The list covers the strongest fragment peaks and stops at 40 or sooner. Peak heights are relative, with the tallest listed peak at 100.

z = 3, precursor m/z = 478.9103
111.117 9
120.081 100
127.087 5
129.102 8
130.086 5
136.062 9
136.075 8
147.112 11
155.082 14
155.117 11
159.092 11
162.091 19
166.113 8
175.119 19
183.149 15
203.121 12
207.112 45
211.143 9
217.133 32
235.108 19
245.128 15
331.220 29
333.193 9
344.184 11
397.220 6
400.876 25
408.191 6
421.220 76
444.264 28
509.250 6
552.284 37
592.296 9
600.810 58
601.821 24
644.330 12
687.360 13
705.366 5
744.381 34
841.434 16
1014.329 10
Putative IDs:
1) FSPFYALYDRR (99%)
Molecular formula: C69H95N17O17
Matched intensity: 53%
Protein match: Membrane-bound glycosyl hydrolase (CCNA_02633, A0A0H3CA98)
Protein positions: 618-628
Taxon: Caulobacter vibrioides
Measured neutral mass: 1433.709 Da
Labelled peaks: 120.081 is imm. F | 136.075 is imm. Y | 166.113 is y2²⁺ | 175.119 is y1 | 207.112 is a2 | 217.133 is internal PF-CO | 235.108 is b2 | 245.128 is internal PF | 331.220 is y2 | 397.220 is y6²⁺ | 400.876 is y9³⁺ | 408.191 is internal PFY | 552.284 is y8²⁺ | 600.810 is y9²⁺ | 644.330 is y10²⁺ | 705.366 is y5-NH3

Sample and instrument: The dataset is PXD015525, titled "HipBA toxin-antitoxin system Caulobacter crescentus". Organism(s): Caulobacter vibrioides NA1000. Recorded for this sample: strain: NA1000; material: cells; genotype: wild type; time: exponential phase; medium: PYE; extract: SCX fraction, IMAC phosphopeptide enrichment. Enzyme: trypsin. Instrument = Q Exactive; fragmentation = HCD.